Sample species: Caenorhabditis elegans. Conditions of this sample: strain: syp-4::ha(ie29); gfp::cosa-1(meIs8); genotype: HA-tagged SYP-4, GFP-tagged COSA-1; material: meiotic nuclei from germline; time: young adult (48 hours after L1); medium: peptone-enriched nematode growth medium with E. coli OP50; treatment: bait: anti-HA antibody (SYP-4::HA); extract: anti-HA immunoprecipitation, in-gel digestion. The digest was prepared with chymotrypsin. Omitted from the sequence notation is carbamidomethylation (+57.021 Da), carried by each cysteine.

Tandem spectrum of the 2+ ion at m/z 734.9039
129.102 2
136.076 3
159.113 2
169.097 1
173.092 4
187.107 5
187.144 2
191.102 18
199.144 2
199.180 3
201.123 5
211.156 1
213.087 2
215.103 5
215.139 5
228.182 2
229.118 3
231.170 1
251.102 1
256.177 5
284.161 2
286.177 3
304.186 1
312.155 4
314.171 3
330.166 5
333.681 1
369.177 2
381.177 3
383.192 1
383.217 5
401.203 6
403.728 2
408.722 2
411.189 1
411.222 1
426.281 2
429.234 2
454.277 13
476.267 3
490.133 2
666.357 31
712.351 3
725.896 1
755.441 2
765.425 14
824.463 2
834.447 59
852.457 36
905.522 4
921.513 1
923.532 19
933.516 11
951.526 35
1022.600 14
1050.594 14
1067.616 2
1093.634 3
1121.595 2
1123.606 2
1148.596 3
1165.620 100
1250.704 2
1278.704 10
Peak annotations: 159.113 [internal VS-CO]; 169.097 [internal VS-H2O]; 173.092 [y2-H2O]; 187.107 [internal VS]; 187.144 [internal LT-CO]; 191.102 [y2]; 199.144 [internal VV]; 201.123 [internal DL-CO]; 213.087 [internal PD]; 215.103 [internal DV]; 215.139 [internal LT]; 228.182 [a2]; 229.118 [internal DL]; 256.177 [b2]; 286.177 [y3-H2O]; 304.186 [y3]; 312.155 [internal PDV]; 314.171 [internal VVD]; 330.166 [internal DLT]; 383.217 [b7++]; 401.203 [y4-H2O]; 411.189 [internal PTPD]; 426.281 [a4]; 429.234 [internal VDLT]; 454.277 [b4]; 476.267 [b9++]; 666.357 [b6]; 725.896 [parent-H2O++]; 765.425 [b7]; 824.463 [a8]; 834.447 [b8-H2O]; 852.457 [b8]; 923.532 [a9]; 933.516 [b9-H2O]; 951.526 [b9]; 1022.600 [a10]; 1050.594 [b10]; 1148.596 [b11-NH3]; 1165.620 [b11]; 1250.704 [a12]; 1278.704 [b12]
Suggested sequence: RVPTPDVSVVDLTA (near certain)
Modified residues: none
Chemical formula: C64H109N17O22
Calculated monoisotopic mass: 1467.7933 Da
Precursor error: -0.0 ppm
Intensity explained: 91%
Observed mass: 1467.793 Da
Residues whose order the peaks leave open: R1-V2, P3-T4, P5-D6, T13-A14